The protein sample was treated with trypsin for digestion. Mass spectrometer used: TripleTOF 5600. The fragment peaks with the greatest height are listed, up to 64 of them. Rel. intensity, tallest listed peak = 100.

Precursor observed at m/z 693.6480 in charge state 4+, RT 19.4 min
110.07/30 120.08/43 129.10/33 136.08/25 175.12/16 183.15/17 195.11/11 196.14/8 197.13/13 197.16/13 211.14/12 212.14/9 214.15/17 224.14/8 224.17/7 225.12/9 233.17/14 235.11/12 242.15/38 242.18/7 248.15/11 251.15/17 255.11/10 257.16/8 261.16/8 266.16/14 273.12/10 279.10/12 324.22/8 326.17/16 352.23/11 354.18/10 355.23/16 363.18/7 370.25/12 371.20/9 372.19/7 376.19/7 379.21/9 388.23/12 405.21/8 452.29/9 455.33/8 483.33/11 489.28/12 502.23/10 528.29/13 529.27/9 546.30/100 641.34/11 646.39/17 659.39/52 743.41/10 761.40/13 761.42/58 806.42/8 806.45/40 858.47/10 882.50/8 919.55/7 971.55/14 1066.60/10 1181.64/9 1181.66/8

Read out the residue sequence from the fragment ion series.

At charge 4+, a precursor m/z of 693.6480 gives a neutral mass of 2770.563 Da.

The y ladder begins at 19.018 (water plus a proton) and is read from the C-terminus:
y1 175.12: +156.10 = R
y3 388.23: +213.11 = a gap that could be G + R, or N + V
y4 489.28: +101.05 = T
y5 546.30: +57.02 = G
y6 659.39: +113.09 = L/I
y7 806.45: +147.06 = F
y8 919.55: +113.10 = L/I
y9 1066.60: +147.05 = F
y10 1181.64: +115.04 = D
From the end of the y ladder to the whole peptide (MH+): 1589.93 = a stretch that the mass alone does not identify

Series: b; read from: N-terminus; start: a proton (1.007):
b2 242.18: +241.17 = a gap that could be K + L/I
b3 370.25: +128.07 = Q
b4 483.33: +113.08 = L/I
b5 646.39: +163.06 = Y
b6 761.42: +115.03 = D
b7 858.47: +97.05 = P
b8 971.55: +113.08 = L/I

Given the precursor mass, the b ion at 971.55 and the y ion at 1181.64 break bonds that are 619.39 apart: a stretch that the mass alone does not identify

Together the steps give [241.17 Da]QLYDPL[619.39 Da]DFLFLGT[213.11 Da]R, with each open stretch written as its mass. Leu and Ile weigh the same, so both are written L.

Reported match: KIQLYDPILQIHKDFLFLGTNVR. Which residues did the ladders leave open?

241.17 = KI (calculated 241.179)
619.39 = LQIHK (calculated 619.381)
213.11 = NV (calculated 213.111)
The peptide's calculated mass is 2770.553 Da.

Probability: 0.99
Peak assignments: y5 = 546.30, b6 = 761.42, y6 = 659.39, imm F = 120.08, y7 = 806.45, IQ internal = 242.15, imm H = 110.07, imm Y = 136.08, IH internal = 251.15, b5 = 646.39, IQ-CO internal = 214.15, y1 = 175.12, IQL internal = 355.23, b8 = 971.55, HK internal = 266.16, b4-H2O^2 = 233.17, y5-H2O = 528.29, YD internal = 279.10, y4 = 489.28, b3 = 370.25, PI internal = 211.14, y3 = 388.23, b4 = 483.33, b3-H2O = 352.23, GTN internal = 273.12, y9 = 1066.60, b7 = 858.47, b6-H2O = 743.41, y3-NH3 = 371.20, y10 = 1181.64, y5-NH3 = 529.27, FL internal = 261.16, y2-NH3 = 257.16, a4 = 455.33, QLY internal = 405.21, b2-H2O = 224.17, b2 = 242.18, y8 = 919.55, GTNV internal = 372.19, DFL internal = 376.19